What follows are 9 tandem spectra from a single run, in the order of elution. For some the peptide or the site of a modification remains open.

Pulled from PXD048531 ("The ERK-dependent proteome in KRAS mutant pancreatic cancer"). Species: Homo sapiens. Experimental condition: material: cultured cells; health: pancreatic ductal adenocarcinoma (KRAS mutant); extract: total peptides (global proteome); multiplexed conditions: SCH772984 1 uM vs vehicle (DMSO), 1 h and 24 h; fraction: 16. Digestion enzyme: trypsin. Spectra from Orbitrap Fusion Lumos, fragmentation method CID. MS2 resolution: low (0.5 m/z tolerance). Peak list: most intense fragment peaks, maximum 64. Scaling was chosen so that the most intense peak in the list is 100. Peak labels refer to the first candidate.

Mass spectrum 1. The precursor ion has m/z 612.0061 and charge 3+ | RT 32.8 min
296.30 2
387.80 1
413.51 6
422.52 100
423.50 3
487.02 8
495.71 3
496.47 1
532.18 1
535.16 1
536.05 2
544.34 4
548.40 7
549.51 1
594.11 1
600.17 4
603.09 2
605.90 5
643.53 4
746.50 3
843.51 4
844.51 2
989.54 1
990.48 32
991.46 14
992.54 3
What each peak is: 422.52 -> y5++ or b6-H2O++ | 495.71 -> b7++ | 544.34 -> b8++ | 548.40 -> y2 | 549.51 -> y2 iso1 | 605.90 -> precursor-H2O+++ | 746.50 -> y4 | 843.51 -> y5 | 844.51 -> y5 iso1 | 990.48 -> b7 | 991.46 -> b7 iso1
Rank 1: [TMTpro]-GNSPNSEPPTPK[TMTpro] selected as M+1
Match probability: 0.90
Formula: C67[13C]14H131N17[15N]4O26; Bonds covered: 3 of 11; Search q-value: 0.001; Order taken from the database: G1-E7, P9-T10, P11-K12

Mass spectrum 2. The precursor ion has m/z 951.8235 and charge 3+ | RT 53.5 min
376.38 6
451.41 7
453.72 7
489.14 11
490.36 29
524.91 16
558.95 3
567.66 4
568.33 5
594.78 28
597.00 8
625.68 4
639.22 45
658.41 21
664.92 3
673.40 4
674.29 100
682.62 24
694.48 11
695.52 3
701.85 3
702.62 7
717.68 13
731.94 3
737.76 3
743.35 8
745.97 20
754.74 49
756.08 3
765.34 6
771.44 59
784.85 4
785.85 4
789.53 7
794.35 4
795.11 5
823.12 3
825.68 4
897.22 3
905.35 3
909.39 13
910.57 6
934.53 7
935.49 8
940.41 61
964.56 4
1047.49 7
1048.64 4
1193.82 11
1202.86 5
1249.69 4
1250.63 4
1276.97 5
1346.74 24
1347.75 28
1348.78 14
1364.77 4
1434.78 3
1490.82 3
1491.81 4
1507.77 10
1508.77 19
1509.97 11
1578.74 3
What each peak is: 451.41 -> y1 | 489.14 -> b9++ | 597.00 -> y10++ | 639.22 -> b13++ | 658.41 -> b5-H2O | 674.29 -> y12++ | 682.62 -> b14++ | 694.48 -> y4 | 695.52 -> y4 iso1 | 701.85 -> b15-H2O++ | 717.68 -> y13++ | 745.97 -> y14++ | 754.74 -> b16++ | 765.34 -> y5 | 789.53 -> y15++ | 905.35 -> b8 | 909.39 -> y7 | 910.57 -> y7 iso1 | 1047.49 -> b10 | 1048.64 -> b10 iso1 | 1249.69 -> y11 | 1346.74 -> y12 | 1490.82 -> y14 | 1491.81 -> y14 iso1 | 1507.77 -> b16
Rank 1: [TMTpro]-SAAAASAAAASAASGSPGPGEGSAGGEK[TMTpro]
Match probability: 0.90
Formula: C105[13C]14H195N31[15N]4O45; Bonds covered: 13 of 27; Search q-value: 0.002; Peptide ends: one end was not made by the enzyme; Order taken from the database: S1-A8, S11-A13, P19-E21, G22-S23, G25-E27

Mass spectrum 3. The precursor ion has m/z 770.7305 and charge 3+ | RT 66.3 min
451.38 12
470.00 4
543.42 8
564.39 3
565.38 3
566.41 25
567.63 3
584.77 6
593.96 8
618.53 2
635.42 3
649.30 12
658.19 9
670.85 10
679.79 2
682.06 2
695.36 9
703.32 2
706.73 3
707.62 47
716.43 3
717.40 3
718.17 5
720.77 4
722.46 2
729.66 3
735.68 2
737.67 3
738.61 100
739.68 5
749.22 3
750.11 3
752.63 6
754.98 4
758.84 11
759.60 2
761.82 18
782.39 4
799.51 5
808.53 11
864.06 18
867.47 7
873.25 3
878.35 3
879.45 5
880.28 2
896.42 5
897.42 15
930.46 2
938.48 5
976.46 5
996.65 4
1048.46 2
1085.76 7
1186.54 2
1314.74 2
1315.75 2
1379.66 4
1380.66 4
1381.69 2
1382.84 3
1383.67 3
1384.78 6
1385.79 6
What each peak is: 451.38 -> y1 | 543.42 -> b7++ | 566.41 -> y2 or b2 | 593.96 -> b8++ | 649.30 -> b3-H2O or b9-H2O++ | 658.19 -> b9++ | 695.36 -> y3 | 707.62 -> b10++ | 722.46 -> y10++ | 782.39 -> y4 | 808.53 -> b12++ | 864.06 -> b13-H2O++ or y13-H2O++ | 867.47 -> b5 | 879.45 -> y5-H2O | 880.28 -> y5-H2O iso1 | 897.42 -> y5 | 938.48 -> b6 | 996.65 -> y6 | 1085.76 -> b7 | 1186.54 -> b8 | 1314.74 -> b9 | 1315.75 -> b9 iso1
Rank 1: [TMTpro]-TC[Carbamidomethyl]TTVAFTQVN[Deamidated]SEDK[TMTpro]
Match probability: 0.90
Formula: C86[13C]14H162N20[15N]4O35S; Bonds covered: 9 of 14; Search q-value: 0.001; Order taken from the database: T1-V5, E13-D14

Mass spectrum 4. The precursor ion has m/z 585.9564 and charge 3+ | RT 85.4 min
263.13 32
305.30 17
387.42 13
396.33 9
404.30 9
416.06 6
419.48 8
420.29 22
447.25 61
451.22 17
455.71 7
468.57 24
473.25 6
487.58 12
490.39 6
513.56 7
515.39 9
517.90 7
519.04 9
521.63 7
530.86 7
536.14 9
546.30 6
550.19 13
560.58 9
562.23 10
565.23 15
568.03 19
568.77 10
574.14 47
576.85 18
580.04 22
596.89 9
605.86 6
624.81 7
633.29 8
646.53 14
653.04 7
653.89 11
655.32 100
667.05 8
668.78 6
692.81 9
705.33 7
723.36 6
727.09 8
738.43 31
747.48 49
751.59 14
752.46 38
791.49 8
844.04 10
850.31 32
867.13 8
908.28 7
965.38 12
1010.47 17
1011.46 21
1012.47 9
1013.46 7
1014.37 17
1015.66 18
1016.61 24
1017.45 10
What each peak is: 263.13 -> y2 | 404.30 -> b1 | 447.25 -> y4 | 468.57 -> b8++ | 546.30 -> y5 | 562.23 -> b3 | 580.04 -> precursor-H2O+++ | 596.89 -> b10-H2O++ | 605.86 -> b10++ | 633.29 -> b4 | 646.53 -> b11-H2O++ | 655.32 -> b11++ | 738.43 -> b13-H2O++ | 747.48 -> b13++ | 791.49 -> b6 | 908.28 -> y8 | 965.38 -> y9
Rank 1: [TMTpro]-VASASAGSC[Carbamidomethyl]DVPSPF
Match probability: 0.90
Formula: C69[13C]7H119N17[15N]2O26S; Bonds covered: 9 of 14; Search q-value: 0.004; Peptide ends: one end was not made by the enzyme; Order taken from the database: A2-S3, S5-A6, C9-D10, P12-S13, P14-F15

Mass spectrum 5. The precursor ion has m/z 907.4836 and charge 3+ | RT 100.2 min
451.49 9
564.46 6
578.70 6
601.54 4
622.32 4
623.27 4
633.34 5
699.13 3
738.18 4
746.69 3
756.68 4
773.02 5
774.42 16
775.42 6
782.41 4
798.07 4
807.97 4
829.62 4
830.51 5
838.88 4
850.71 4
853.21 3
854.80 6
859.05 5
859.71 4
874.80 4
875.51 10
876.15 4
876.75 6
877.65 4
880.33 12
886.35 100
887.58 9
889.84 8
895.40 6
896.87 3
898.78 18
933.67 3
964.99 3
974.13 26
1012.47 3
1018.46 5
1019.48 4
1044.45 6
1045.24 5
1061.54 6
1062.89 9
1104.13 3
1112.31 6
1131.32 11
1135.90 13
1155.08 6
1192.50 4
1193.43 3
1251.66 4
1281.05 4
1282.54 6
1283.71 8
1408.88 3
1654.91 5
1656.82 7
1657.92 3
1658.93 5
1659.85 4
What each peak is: 451.49 -> y1 | 564.46 -> y2 | 633.34 -> b3 | 774.42 -> y4 or b11-H2O++ | 830.51 -> y11++ | 859.71 -> b5 | 886.35 -> y5-NH3 | 974.13 -> b14++ | 1061.54 -> b7 | 1135.90 -> b17++
Rank 1: [TMTpro]-NVDLLSDM[Oxidation]VQ[Deamidated]EHDEPILK[TMTpro]
Match probability: 0.80

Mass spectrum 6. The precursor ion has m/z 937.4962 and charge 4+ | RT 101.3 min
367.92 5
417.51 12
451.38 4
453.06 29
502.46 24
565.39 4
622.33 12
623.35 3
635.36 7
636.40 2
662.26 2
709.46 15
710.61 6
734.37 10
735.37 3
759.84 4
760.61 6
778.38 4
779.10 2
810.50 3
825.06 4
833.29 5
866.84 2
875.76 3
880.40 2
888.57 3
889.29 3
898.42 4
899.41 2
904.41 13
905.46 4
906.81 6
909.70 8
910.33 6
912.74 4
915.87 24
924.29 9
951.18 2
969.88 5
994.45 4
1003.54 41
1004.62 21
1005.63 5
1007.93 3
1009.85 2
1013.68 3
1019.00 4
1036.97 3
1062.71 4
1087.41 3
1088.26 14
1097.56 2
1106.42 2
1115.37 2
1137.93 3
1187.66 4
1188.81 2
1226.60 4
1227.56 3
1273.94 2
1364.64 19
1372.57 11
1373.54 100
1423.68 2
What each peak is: 417.51 -> b5++ | 451.38 -> y1 | 453.06 -> b6++ | 502.46 -> b7++ | 565.39 -> y2 | 622.33 -> y3 | 623.35 -> y3 iso1 | 635.36 -> b3 | 636.40 -> b3 iso1 | 709.46 -> y4 | 710.61 -> y4 iso1 | 734.37 -> b4 | 735.37 -> b4 iso1 | 833.29 -> b5 | 904.41 -> b6 | 905.46 -> b6 iso1 | 924.29 -> y15++ | 951.18 -> b16++ | 994.45 -> y7 | 1003.54 -> b7 | 1004.62 -> b7 iso1 | 1187.66 -> y20++ | 1372.57 -> y24++ | 1373.54 -> b11
Rank 1: [TMTpro]-SNEVVAVPTN[Deamidated]GTVNNVAQEPVNTLGDISGNK[TMTpro]
Match probability: 0.75
Runners-up: [TMTpro]-SNEVVAVPTNGTVN[Deamidated]NVAQEPVNTLGDISGNK[TMTpro] 0.10; [TMTpro]-SNEVVAVPTNGTVNN[Deamidated]VAQEPVNTLGDISGNK[TMTpro] 0.10
The site of the modification is ambiguous.

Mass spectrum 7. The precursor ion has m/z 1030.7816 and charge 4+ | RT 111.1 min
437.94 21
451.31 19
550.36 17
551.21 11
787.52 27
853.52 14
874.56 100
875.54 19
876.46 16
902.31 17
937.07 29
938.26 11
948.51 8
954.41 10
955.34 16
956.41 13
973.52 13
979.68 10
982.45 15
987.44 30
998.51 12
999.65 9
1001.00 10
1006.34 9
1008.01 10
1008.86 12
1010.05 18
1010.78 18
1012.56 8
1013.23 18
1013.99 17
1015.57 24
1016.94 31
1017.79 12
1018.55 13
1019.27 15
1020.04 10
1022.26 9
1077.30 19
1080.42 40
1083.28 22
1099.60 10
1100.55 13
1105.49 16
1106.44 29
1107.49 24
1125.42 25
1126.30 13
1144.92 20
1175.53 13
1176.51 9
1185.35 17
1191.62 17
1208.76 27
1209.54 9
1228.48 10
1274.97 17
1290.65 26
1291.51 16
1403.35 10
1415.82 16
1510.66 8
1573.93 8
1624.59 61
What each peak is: 437.94 -> y5++ | 451.31 -> y1 | 550.36 -> y2 | 874.56 -> y5 | 875.54 -> y5 iso1 | 973.52 -> y6 | 987.44 -> y15++ | 998.51 -> b6-NH3 | 999.65 -> b6-NH3 iso1 | 1001.00 -> b15-H2O++ | 1010.05 -> b15++ | 1015.57 -> b6 | 1080.42 -> y17++ | 1175.53 -> b7 | 1176.51 -> b7 iso1 | 1208.76 -> y19++ | 1290.65 -> b8 | 1291.51 -> b8 iso1 | 1415.82 -> y23++ | 1510.66 -> b24++
Rank 1: [TMTpro]-PVQSWLC[Carbamidomethyl]DPDAMEQGETPLTMLQSQVPNIVK[TMTpro]
Match probability: 0.90
Formula: C168[13C]14H293N41[15N]4O56S3; Bonds covered: 12 of 30; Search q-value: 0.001; Order taken from the database: P1-L6, P9-M12, E13-Q14, T17-S24, P27-I29

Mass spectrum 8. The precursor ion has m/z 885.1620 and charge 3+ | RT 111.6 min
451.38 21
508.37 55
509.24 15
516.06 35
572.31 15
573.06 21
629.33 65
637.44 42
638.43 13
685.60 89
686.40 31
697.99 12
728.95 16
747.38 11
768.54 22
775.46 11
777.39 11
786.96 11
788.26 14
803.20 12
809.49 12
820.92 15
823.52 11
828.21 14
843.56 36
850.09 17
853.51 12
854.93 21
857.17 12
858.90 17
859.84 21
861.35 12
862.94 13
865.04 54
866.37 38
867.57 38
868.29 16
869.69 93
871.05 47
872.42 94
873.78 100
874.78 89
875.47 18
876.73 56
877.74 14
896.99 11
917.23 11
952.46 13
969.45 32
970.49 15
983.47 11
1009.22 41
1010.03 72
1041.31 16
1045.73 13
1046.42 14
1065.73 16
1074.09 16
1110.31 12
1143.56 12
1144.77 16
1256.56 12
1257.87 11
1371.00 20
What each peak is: 451.38 -> y1 | 508.37 -> y2 | 509.24 -> y2 iso1 | 629.33 -> b9++ | 637.44 -> y3 | 638.43 -> y3 iso1 | 685.60 -> b10++ | 728.95 -> b11++ | 768.54 -> y4 | 969.45 -> y6 | 970.49 -> y6 iso1 | 1009.22 -> b16++ | 1045.73 -> y17-H2O++
Rank 1: [TMTpro]-LQN[Deamidated]GLQALLISDLSNMEGK[TMTpro]
Match probability: 0.80

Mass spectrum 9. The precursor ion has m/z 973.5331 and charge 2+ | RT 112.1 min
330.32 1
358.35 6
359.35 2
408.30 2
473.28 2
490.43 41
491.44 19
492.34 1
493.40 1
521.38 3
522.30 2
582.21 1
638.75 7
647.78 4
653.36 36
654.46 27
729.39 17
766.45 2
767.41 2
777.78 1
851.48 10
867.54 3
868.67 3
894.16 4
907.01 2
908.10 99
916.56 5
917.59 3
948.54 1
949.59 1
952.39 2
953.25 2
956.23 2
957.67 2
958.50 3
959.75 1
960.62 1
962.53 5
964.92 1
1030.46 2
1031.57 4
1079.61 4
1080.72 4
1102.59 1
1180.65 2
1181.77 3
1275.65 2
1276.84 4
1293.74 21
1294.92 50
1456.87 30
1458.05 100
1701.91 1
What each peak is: 473.28 -> y4-NH3 | 490.43 -> y4 | 653.36 -> y5 | 729.39 -> b4-NH3 | 766.45 -> y6 | 867.54 -> y7 | 916.56 -> b6 | 917.59 -> b6 iso1 | 1079.61 -> b7 | 1180.65 -> b8 | 1275.65 -> b9-H2O | 1276.84 -> b9-NH3 | 1293.74 -> b9 | 1456.87 -> b10
Rank 1: [TMTpro]-LAQEGIYTLYPFIN
Match probability: 0.90
Formula: C87[13C]7H141N17[15N]2O25; Bonds covered: 5 of 13; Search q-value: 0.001; Peptide ends: one end was not made by the enzyme; Order taken from the database: L1-I6, P11-N14